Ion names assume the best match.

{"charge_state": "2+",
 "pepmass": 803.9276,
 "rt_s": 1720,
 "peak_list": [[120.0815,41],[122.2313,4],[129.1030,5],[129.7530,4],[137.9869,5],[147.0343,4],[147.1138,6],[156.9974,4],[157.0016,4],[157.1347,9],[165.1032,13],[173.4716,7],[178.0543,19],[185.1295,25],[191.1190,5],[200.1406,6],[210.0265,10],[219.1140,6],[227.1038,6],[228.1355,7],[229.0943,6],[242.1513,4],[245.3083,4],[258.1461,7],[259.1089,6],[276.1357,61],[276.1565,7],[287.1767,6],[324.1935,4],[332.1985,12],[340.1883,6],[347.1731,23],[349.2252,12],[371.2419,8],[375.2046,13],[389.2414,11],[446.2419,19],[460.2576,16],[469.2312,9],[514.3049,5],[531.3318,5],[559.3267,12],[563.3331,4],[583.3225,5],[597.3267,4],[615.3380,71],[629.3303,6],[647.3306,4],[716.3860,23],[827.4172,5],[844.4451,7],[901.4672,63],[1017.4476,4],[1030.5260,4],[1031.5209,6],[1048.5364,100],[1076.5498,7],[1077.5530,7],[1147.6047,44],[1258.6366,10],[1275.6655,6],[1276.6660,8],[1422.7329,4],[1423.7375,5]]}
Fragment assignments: 147.11: y1, 276.16: y2, 389.24: y3, 615.34: y5, 716.39: y6, 844.45: y7, 901.47: y8, 1048.54: y9, 1147.60: y10, 1275.67: y11, 1422.73: y12, 185.13: b2, 332.20: b3, 460.26: b4, 559.33: b5, 129.10: y1-H2O, 258.15: y2-H2O, 597.33: y5-H2O, 827.42: y7-NH3, 1030.53: y9-H2O, 1258.64: y11-NH3, 629.33: y11-H2O++, 157.13: a2, 531.33: a5, 191.12: internal AF-CO, 200.14: internal QV-CO, 219.11: internal AF, 227.10: internal PE, 228.14: internal QV, 276.14: internal FQ, 340.19: internal PEL, 347.17: internal AFQ, 375.20: internal FQV, 446.24: internal AFQV, 469.23: internal PELE, 120.08: immonium F, 1276.67: y11 isotope, 1423.74: y12 isotope
Candidate peptides:
- IAFQVFGQTPELEK [99%]
PTMs: none
Formula: C75H115N17O22
Precursor mass error: +0.2 ppm
Share of listed intensity explained: 80%
Bonds covered: 11 of 13
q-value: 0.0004
Order taken from the database: I1-A2, P10-E11

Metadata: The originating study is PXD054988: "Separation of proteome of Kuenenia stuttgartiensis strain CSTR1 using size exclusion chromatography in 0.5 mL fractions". Source species: Candidatus Kuenenia stuttgartensis. The sample: run type: fraction series; strain: CSTR1; material: cell extract; extract: size exclusion fraction F4 (0.5 mL); fraction: F4. The digest was prepared with trypsin. The peptide ions were fragmented by HCD; the mass spectrometer was Orbitrap Fusion.